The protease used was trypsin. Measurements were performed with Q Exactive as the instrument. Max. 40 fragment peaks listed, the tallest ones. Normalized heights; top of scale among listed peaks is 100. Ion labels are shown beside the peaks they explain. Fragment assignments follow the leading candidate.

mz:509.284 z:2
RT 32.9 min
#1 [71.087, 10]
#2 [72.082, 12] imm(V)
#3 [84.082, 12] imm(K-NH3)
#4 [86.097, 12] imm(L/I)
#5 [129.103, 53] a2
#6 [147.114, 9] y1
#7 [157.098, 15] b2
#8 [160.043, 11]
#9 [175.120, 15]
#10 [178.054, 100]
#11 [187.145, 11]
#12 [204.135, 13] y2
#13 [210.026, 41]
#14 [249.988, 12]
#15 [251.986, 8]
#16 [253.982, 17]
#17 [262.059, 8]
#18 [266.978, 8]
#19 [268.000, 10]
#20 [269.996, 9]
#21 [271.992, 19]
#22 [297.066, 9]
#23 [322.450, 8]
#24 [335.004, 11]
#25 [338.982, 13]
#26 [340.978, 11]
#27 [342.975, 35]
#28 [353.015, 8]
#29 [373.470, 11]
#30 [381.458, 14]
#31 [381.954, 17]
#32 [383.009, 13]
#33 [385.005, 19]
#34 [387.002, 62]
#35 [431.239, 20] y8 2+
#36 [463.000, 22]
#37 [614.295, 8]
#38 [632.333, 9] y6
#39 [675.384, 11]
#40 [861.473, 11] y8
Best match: GVTKEDLAGK
Confidence: 90%
Theoretical neutral mass: 1016.5502 Da
Backbone bonds with an ion: 4 of 9
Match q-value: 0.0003
Precursor neutral mass: 1016.553 Da
Order taken from the database: G1-V2, T3-K4, E5-A8